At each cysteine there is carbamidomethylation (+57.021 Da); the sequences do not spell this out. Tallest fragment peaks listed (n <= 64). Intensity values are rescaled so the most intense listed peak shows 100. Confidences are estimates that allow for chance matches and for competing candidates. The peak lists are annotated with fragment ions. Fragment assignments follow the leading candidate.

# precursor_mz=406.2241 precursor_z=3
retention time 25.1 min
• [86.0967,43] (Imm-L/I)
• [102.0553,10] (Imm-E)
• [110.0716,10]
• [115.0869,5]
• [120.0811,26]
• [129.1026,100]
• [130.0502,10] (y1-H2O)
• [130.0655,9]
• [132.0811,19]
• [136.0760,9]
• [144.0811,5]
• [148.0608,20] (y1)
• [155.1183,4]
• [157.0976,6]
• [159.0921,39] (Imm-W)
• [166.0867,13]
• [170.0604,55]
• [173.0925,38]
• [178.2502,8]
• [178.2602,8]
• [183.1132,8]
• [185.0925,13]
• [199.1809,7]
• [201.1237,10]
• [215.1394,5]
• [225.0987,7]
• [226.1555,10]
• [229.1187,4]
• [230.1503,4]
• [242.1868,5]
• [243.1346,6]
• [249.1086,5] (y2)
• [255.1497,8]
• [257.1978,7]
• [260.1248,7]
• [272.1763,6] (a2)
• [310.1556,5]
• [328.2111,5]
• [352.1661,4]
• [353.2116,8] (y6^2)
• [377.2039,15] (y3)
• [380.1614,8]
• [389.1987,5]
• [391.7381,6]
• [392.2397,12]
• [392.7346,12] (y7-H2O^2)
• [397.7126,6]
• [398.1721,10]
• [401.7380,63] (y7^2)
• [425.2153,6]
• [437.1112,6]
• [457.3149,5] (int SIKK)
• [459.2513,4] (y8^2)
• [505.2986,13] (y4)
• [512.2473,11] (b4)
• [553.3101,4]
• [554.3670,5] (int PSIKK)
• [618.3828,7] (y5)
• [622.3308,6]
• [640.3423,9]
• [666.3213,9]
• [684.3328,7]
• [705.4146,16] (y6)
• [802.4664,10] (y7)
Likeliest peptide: WLDPSIKKTE
Certainty: 99%
PTMs: none
Chemical formula: C56H89N13O17
Calculated monoisotopic mass: 1215.6499 Da
Matched intensity: 36%
Bonds covered: 8 of 9
Protein match: Cell division cycle 5-like protein (CDC5L, Q99459)
Location: 53-62
Protein's organism: Homo sapiens
Observed mass: 1215.650 Da

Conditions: The material is from Homo sapiens. Conditions of this sample: material: cell lysate affinity pull-down; extract: anti-HA pull-down. The protein sample was treated with Glu-C for digestion. MS2 spectra: HCD, acquired on Orbitrap Fusion Lumos.